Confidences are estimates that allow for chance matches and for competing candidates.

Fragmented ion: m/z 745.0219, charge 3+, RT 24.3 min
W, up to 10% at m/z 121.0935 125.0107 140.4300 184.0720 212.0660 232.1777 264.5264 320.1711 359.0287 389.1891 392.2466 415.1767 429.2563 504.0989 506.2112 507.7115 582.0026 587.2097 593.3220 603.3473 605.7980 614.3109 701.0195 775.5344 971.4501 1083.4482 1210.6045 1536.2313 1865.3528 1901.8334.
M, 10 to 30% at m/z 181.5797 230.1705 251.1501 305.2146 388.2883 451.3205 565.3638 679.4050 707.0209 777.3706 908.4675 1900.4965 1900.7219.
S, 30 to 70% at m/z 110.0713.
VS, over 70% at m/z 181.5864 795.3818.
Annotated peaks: immonium H 110.0713, tag ion 305.2146, b1 392.2466, y1 451.3205, y2 565.3638, b3 593.3220, y8-H3PO4^2 614.3109, y3 679.4050, b5 795.3818, b6 908.4675
Proposed sequence: [TMTpro]-SNSSDIHS[Phospho]NNNNNK[TMTpro] (99%)
Mods: a TMTpro tag on the N-terminus, phosphorylation on S8 and a TMTpro tag on K14; Elemental formula: C74[13C]14H144N25[15N]4O36P; Calculated mass: 2232.0417 Da; Intensity explained: 39%; Bond coverage: 7 of 13; Species: Plasmodium falciparum; Order taken from the database: N2-S3, S4-D5, H7-N11

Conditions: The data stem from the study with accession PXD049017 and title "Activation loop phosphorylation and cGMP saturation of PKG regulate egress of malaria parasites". The specimen is from Plasmodium falciparum 3D7. The sample: strain: 3D7; material: schizonts; treatment: compound 2 for 2 h then washout for 15 min; extract: phosphopeptides (SMOAC TiO2 and Fe-NTA), high pH reversed-phase fraction; tmt mix: PKG-GFP control, pkg T695A and pkg T695E lines (rapamycin treated), 3 biological x 2 technical replicates; fraction: 4. Proteolysis: trypsin. Mass spectrometer: Orbitrap Eclipse. Fragmentation method: HCD.